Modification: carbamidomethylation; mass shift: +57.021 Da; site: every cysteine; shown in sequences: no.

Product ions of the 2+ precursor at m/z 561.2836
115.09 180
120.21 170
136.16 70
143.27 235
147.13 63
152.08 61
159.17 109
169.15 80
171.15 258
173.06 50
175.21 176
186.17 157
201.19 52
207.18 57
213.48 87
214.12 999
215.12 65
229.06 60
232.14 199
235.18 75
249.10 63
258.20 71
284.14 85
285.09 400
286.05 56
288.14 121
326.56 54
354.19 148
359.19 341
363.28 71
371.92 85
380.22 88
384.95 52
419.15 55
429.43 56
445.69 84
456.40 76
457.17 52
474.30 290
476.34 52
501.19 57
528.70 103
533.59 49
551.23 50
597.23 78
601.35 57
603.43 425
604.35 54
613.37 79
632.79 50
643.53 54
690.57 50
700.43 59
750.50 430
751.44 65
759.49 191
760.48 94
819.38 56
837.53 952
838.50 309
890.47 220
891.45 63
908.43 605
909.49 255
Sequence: (+43.01)-AVASFEDALR, high
Precursor mass error: +1.2 ppm | Neutral mass: 1120.553 Da
Fragment annotation: b2 (214.12), y7 (837.53), y8 (908.43), y6 (750.50), y5 (603.43), b3 (285.09), y3 (359.19), y7 iso1 (838.50), y4 (474.30), y8 iso1 (909.49), y8-H2O (890.47), b1 (115.09), y1 (175.21), imm(F) (120.21), a2 (186.17), b4-H2O (354.19), y2 (288.14), y4-H2O (456.40), y6 iso1 (751.44), b5-H2O (501.19), y7-H2O (819.38), y5 iso1 (604.35)

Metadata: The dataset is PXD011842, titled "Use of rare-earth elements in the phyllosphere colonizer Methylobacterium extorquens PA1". The material is from Methylorubrum extorquens PA1. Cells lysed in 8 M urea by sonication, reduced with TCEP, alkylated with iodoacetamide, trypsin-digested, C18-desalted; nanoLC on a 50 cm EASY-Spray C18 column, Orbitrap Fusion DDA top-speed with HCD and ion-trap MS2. Digestion: trypsin. Peptides were fragmented with HCD and the spectra were recorded on Orbitrap Fusion. Fragments were measured at unit resolution, so match them within 0.5 m/z.